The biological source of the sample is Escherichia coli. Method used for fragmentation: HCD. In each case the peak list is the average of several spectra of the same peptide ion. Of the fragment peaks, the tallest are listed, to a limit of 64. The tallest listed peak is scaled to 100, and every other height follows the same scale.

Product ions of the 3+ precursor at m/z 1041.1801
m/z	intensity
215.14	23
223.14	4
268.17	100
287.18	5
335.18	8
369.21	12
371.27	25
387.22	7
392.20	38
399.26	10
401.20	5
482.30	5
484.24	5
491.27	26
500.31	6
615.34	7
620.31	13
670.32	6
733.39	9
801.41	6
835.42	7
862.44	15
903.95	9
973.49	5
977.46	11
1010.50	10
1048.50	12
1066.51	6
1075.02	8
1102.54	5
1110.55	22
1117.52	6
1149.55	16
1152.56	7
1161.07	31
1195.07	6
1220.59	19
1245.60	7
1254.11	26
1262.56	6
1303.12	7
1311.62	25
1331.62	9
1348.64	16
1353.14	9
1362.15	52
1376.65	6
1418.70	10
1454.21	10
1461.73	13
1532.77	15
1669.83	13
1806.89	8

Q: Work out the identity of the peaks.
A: 268.17 [b(3)-H2O], 1362.15 [y(25)^2], 392.20 [y(4)], 1161.07 [y(22)^2], 1254.11 [y(23)^2], 491.27 [y(5)], 371.27 [a(4)], 1311.62 [y(24)^2], 215.14 [b(2)], 1110.55 [y(21)^2], 1220.59 [y(12)], 1348.64 [y(13)], 1149.55 [y(11)], 1532.77 [y(15)], 862.44 [y(8)], 1669.83 [y(16)], 1461.73 [y(14)], 620.31 [y(6)], 1048.50 [y(10)], 977.46 [y(9)], 1454.21 [y(27)^2], 399.26 [b(4)], 1010.50 [y(19)^2], 1331.62 [y(13)-NH3], 733.39 [y(7)], 903.95 [y(17)^2], 1353.14 [y(25)-H2O^2], 1075.02 [y(20)^2], 1806.89 [y(17)], 335.18 [y(3)], 1152.56 [y(22)-NH3^2], 1245.60 [y(23)-NH3^2], 835.42 [y(16)^2], 1303.12 [y(24)-NH3^2], 615.34 [b(6)], 387.22 [internal TAIT], 1066.51 [y(20)-NH3^2], 1195.07 [b(22)^2], 500.31 [b(5)], 801.41 [b(7)], 401.20 [internal AITD], 1102.54 [b(10)], 482.30 [b(5)-H2O]

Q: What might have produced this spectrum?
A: LTAITDWTAENVHHAIQATADELEVGMGK
Posterior probability: 99%

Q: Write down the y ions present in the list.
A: y3, y4, y5, y6, y7, y8, y9, y10, y11, y12, y13, y14, y15, y16, y17, y19, y20, y21, y22, y23, y24, y25 and y27.

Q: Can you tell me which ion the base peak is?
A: Identity of m/z 268.17: b(3)-H2O - the first 3 residues (LTA), charge 1+ after loss of water.